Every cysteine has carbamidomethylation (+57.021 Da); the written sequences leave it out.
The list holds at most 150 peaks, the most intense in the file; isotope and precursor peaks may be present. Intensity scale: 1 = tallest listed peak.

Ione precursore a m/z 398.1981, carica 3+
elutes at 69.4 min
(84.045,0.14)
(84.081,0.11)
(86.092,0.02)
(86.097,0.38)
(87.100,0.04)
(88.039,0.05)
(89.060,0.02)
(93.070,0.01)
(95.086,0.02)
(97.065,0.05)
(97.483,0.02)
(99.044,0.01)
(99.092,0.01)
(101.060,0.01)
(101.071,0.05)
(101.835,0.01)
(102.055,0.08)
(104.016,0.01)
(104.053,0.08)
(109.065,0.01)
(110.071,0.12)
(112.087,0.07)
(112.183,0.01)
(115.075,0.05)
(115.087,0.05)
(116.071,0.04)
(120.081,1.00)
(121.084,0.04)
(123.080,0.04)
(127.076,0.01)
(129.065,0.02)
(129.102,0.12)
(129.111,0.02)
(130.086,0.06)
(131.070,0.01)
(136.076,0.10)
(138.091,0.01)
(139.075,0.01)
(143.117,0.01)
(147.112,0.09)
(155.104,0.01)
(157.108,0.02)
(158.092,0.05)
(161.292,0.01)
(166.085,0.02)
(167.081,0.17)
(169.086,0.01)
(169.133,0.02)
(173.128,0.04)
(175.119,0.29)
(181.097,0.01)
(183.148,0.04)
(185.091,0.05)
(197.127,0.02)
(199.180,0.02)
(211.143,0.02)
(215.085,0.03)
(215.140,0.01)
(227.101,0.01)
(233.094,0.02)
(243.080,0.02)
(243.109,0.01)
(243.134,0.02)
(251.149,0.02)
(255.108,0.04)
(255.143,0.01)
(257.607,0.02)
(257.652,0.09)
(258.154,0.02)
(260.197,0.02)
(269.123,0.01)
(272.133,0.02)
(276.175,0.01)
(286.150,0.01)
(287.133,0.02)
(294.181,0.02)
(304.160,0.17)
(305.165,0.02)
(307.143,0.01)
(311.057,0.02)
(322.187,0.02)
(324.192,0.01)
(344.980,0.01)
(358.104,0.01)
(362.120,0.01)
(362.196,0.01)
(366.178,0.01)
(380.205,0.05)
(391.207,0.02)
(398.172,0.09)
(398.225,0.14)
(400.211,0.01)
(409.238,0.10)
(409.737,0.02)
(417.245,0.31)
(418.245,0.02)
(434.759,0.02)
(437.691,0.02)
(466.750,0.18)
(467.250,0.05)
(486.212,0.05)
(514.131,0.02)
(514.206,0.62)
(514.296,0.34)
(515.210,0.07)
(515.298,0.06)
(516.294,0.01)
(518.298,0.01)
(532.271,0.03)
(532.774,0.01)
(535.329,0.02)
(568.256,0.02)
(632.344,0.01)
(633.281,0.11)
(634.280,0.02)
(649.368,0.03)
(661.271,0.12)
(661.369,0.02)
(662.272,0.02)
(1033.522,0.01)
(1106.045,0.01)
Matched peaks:
| m/z | ion |
|---|---|
| 175.12 | y1 |
| 304.16 | y2 |
| 417.25 | y3 |
| 514.30 | y4 |
| 257.65 | y4(2+) |
| 661.37 | y5 |
| 409.24 | y6(2+) |
| 466.75 | y7(2+) |
| 532.27 | y8(2+) |
| 157.11 | y1-H2O |
| 158.09 | y1-NH3 |
| 286.15 | y2-H2O |
| 287.13 | y2-NH3 |
| 243.08 | b2-H2O |
| 358.10 | b3-H2O |
| 514.21 | b4-H2O |
| 257.61 | b4-H2O(2+) |
| 661.27 | b5-H2O |
| 102.06 | a1 |
| 233.09 | a2 |
| 183.15 | int(PL-CO) |
| 211.14 | int(PL) |
| 215.14 | int(LE-CO) |
| 243.13 | int(LE) |
| 272.13 | int(DR) |
| 84.05 | E-H2O immonium |
| 86.10 | L/I immonium |
| 88.04 | D immonium |
| 104.05 | M immonium |
| 112.09 | R-NH3 immonium |
| 120.08 | F immonium |
| 87.10 | L/I immonium iso1 |
| 121.08 | F immonium iso1 |
| 258.15 | y4(2+) iso1 |
| 305.17 | y2 iso1 |
| 409.74 | y6(2+) iso1 |
| 418.25 | y3 iso1 |
| 467.25 | y7(2+) iso1 |
| 515.21 | b4-H2O iso1 |
| 515.30 | y4 iso1 |
| 532.77 | y8(2+) iso1 |
| 662.27 | b5-H2O iso1 |
Top hit: EMDRFPLER
Posterior probability: 99%
Monoisotopic mass: 1191.5706 Da; Precursor mass error: +1.5 ppm; Explained intensity: 65%; Cleavages seen: 8 of 8; Protein: [F-actin]-monooxygenase MICAL2 (Mical2, Q8BML1); Protein positions: 492-500; Species: Mus musculus; Observed mass: 1191.572 Da

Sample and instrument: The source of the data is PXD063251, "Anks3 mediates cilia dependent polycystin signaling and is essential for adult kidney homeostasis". The specimen is from Mus musculus. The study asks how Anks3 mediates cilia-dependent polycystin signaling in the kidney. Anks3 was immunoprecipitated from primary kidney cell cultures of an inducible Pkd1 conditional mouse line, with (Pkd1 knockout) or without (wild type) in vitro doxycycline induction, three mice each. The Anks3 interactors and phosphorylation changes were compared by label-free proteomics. Recorded for this sample: strain: Pkd1 flox/flox; Pax8rtTA; TetOCre; material: primary kidney cell culture; extract: anti-Anks3 immunoprecipitate, 75 kDa gel band. Digestion protease: trypsin. Data were collected on Q Exactive Plus.